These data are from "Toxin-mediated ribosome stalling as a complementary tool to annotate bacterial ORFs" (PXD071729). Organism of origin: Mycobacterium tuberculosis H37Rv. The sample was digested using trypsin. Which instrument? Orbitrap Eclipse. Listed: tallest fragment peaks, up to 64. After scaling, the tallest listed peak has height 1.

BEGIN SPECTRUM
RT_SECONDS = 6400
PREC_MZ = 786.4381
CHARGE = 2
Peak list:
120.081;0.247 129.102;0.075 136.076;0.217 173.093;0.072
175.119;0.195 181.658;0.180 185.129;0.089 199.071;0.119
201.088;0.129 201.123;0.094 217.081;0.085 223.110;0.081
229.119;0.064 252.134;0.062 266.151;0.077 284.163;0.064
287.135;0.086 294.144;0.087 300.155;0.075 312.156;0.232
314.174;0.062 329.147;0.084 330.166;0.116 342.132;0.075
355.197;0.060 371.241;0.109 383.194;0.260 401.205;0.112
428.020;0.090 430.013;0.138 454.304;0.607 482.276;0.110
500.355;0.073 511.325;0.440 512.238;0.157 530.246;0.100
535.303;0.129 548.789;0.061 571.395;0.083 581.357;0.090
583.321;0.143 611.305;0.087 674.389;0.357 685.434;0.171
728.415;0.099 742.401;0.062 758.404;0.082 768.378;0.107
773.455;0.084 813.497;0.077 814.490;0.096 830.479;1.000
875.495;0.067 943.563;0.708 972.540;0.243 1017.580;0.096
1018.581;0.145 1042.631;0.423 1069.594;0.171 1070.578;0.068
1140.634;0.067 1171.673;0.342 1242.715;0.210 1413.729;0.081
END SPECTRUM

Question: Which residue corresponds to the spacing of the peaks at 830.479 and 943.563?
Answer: It works out to 113.084, which fits leucine or isoleucine (L/I) (residue mass 113.084).

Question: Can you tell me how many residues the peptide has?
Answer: Peptide length = 15 residues.

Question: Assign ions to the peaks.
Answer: y4 = 454.304; y5 +G = 511.325; y6 +Y = 674.389; y7 +V = 773.455; y8 +G = 830.479; y9 +L = 943.563; y10 +V = 1042.631; y11 +E = 1171.673; y12 +A = 1242.715; b2 +ES = 217.081; b3 +L = 330.166; b4 +A = 401.205; b5 +E = 530.246; b7 +VL = 742.401; y1-H2O = 129.102; b2-H2O = 199.071; b3-H2O = 312.156; b4-H2O = 383.194; b5-H2O = 512.238; b6-H2O = 611.305; internal AE-CO = 173.093; internal LA = 185.129; internal AE = 201.088; internal SL = 201.123; internal EV = 229.119; internal GPP = 252.134; internal AEV = 300.155; internal LAE = 314.174; Y immonium = 136.076

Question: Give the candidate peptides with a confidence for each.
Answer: ESLAEVLGVYGPPLK (prob. 99%)

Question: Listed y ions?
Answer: y4, y5, y6, y7, y8, y9, y10, y11 and y12.

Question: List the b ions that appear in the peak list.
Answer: b2, b3, b4, b5 and b7.

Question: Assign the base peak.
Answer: It is y8 at m/z 830.479: the last 8 residues (GVYGPPLK), charge 1+.